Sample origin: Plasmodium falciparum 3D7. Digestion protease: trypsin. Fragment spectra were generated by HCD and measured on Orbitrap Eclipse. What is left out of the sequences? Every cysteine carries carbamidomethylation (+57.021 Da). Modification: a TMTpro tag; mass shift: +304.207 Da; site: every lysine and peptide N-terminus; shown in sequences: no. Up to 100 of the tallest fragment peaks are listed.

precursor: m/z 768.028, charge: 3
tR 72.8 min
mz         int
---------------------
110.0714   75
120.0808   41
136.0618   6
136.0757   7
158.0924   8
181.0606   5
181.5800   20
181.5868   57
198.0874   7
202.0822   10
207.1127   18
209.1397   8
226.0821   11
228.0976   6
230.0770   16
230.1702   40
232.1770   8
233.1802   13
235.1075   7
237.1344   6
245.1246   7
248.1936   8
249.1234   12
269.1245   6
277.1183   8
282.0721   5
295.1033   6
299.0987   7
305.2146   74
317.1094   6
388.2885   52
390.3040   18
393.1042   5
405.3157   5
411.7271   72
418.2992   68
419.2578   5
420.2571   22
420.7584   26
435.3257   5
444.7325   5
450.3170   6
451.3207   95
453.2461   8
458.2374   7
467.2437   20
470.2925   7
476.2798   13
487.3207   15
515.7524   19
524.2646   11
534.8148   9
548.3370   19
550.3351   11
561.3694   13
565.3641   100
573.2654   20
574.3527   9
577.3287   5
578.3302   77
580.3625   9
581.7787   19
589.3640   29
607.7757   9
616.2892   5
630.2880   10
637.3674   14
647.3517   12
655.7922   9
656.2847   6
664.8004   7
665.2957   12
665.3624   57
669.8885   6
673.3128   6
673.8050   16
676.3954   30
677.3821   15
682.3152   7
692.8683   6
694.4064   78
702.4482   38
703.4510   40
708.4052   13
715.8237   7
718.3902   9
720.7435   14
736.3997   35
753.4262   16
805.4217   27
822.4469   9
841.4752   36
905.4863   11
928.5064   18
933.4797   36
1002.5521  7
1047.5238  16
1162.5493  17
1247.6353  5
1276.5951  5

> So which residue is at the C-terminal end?
Lysine, K.

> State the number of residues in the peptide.
It has 14 residues.

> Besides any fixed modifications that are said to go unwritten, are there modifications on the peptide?
Yes, the peptide bears phosphorylation on S5.

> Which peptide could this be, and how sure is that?
LCSAS[Phospho]QNDNSFENK (confidence 99%)

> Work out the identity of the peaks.
451.32 (y1); 565.36 (y2); 694.41 (y3); 841.48 (y4); 928.51 (y5); 418.30 (b1); 578.33 (b2); 665.36 (b3); 736.40 (b4); 548.34 (y2-NH3); 676.40 (y3-H2O); 677.38 (y3-NH3); 647.35 (b3-H2O); 718.39 (b4-H2O); 805.42 (b5-H3PO4); 933.48 (b6-H3PO4); 1047.52 (b7-H3PO4); 1162.55 (b8-H3PO4); 1276.60 (b9-H3PO4); 390.30 (a1); 550.34 (a2); 637.37 (a3); 708.41 (a4); 202.08 (internal NS); 207.11 (internal SF-CO); 230.08 (internal ND); 235.11 (internal SF); 249.12 (internal FE-CO); 277.12 (internal FE); 299.10 (internal DNS-H2O); 317.11 (internal DNS); 120.08 (F immonium); 305.21 (cleaved tag)

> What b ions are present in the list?
b1, b2, b3 and b4.

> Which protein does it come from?
Phosphoglycerate mutase, putative (PF3D7_0310300, C0H469), residues 465 to 478.

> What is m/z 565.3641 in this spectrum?
The signal at m/z 565.3641 is annotated y2: the last 2 residues (NK), charge 1+.

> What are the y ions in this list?
y1, y2, y3, y4 and y5.